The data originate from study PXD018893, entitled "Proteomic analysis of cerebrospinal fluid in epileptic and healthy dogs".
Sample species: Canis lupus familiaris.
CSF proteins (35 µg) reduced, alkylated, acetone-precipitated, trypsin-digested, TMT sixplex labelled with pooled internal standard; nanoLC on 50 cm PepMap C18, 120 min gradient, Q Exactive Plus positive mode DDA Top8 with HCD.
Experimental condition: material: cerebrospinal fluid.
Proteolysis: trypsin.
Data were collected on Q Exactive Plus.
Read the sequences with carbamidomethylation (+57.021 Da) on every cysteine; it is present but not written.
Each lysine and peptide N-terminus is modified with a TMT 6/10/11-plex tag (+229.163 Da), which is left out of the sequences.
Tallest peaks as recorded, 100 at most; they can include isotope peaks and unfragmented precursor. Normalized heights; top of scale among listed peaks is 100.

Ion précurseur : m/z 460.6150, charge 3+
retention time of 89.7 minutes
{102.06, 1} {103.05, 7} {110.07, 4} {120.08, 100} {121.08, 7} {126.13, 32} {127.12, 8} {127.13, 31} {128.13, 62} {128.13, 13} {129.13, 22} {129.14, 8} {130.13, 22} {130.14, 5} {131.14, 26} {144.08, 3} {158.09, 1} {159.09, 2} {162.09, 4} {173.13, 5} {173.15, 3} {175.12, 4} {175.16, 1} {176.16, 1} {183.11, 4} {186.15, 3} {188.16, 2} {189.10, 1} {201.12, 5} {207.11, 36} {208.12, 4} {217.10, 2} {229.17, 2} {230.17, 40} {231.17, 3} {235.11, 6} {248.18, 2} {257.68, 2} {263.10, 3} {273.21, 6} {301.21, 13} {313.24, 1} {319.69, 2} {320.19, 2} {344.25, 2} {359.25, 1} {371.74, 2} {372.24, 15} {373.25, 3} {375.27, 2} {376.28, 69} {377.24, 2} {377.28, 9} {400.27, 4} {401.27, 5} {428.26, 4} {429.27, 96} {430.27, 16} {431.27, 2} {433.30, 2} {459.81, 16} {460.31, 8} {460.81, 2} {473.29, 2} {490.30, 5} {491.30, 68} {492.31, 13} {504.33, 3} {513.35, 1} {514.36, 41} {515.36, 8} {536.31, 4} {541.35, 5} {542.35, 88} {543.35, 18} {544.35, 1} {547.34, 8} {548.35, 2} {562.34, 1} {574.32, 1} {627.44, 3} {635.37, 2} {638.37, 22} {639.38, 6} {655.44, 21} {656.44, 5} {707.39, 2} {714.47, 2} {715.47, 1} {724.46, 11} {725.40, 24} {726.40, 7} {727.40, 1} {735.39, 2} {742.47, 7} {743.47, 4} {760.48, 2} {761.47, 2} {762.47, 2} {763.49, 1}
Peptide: AAGILSFDK - very strong, 99%
Elemental formula: C58[13C]8H108N12[15N]2O17; Precursor error: +0.4 ppm; Share of listed intensity explained: 89%; Backbone bonds with an ion: 8 of 8; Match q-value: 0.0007; Termini: one end was not made by the enzyme
Identified fragments: [(376.28, "y1"), (491.30, "y2"), (638.37, "y3"), (319.69, "y3 2+"), (725.40, "y4"), (301.21, "b1"), (372.24, "b2"), (429.27, "b3"), (542.35, "b4"), (655.44, "b5"), (742.47, "b6"), (359.25, "y1-NH3"), (473.29, "y2-H2O"), (707.39, "y4-H2O"), (724.46, "b6-H2O"), (273.21, "a1"), (344.25, "a2"), (401.27, "a3"), (514.36, "a4"), (627.44, "a5"), (714.47, "a6"), (173.13, "int. LS-CO"), (183.11, "int. LS-H2O"), (201.12, "int. LS"), (207.11, "int. SF-CO"), (217.10, "int. SF-H2O"), (235.11, "int. SF"), (263.10, "int. FD"), (120.08, "immonium F"), (230.17, "cleaved tag"), (126.13, "reporter"), (127.12, "reporter"), (127.13, "reporter"), (128.13, "reporter"), (128.13, "reporter"), (129.13, "reporter"), (129.14, "reporter"), (130.13, "reporter"), (130.14, "reporter"), (131.14, "reporter"), (121.08, "immonium F isotope"), (208.12, "int. SF-CO isotope"), (231.17, "cleaved tag isotope"), (320.19, "y3 2+ isotope"), (373.25, "b2 isotope"), (377.28, "y1 isotope"), (430.27, "b3 isotope"), (431.27, "b3 2nd isotope"), (492.31, "y2 isotope"), (515.36, "a4 isotope"), (543.35, "b4 isotope"), (639.38, "y3 isotope"), (656.44, "b5 isotope"), (715.47, "a6 isotope"), (726.40, "y4 isotope"), (727.40, "y4 2nd isotope"), (743.47, "b6 isotope")]